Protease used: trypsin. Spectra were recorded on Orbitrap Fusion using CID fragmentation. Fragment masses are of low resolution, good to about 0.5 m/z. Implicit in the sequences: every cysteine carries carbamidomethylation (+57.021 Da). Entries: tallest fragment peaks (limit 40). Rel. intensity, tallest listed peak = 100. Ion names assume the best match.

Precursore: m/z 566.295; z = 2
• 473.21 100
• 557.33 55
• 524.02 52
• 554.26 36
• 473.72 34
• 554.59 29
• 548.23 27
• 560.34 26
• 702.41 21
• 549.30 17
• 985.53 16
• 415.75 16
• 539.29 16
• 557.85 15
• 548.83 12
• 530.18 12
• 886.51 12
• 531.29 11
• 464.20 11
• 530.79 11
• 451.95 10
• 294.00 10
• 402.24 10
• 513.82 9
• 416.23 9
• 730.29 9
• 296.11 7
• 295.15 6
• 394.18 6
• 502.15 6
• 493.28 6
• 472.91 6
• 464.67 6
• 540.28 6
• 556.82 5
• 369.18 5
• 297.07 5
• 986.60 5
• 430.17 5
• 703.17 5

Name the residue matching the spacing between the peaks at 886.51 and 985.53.
For a gap of 99.02, the match is valine (V), with residue mass 99.07.

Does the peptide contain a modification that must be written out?
No modification to report.

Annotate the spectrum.
y4: 402.24
y5 +H: 539.29
y6 +Y: 702.41
y7++ +K: 415.75
y8++ +D: 473.21
y9++ +D: 530.79
b4: 430.17
b6 +YH: 730.29
b7++ +G: 394.18
b8 +V: 886.51
b9 +V: 985.53
b9++: 493.28
precursor-H2O++: 557.33
y5 isotope: 540.28
b9 isotope: 986.60

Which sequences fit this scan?
ADDKYHGVVK 99%

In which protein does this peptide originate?
1-deoxy-D-xylulose-5-phosphate synthase, chloroplastic (DXS, Q38854), residues 374 to 383; number of other genes with the same peptide: 2.

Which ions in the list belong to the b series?
b4, b6, b7, b8 and b9.